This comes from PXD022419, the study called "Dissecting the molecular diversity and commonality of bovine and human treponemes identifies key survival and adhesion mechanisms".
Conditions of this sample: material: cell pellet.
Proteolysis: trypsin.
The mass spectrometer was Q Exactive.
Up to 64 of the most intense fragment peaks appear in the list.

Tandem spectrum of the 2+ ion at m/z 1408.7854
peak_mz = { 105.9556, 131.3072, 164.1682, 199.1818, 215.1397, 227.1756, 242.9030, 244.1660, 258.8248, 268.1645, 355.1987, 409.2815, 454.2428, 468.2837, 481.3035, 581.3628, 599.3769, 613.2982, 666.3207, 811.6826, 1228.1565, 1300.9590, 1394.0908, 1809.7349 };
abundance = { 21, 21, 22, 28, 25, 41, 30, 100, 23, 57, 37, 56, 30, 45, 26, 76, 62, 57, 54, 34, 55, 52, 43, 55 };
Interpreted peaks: y2 at 244.1660, b2 at 227.1756, b6 at 599.3769, b6-H2O at 581.3628, a2 at 199.1818, int PAV at 268.1645, int PAVW at 454.2428, int PMVGLD at 613.2982, int PDPAVW at 666.3207
Potential peptides: {"LLITASLLPDPAVWILDEPMVGLDPK": 0.60}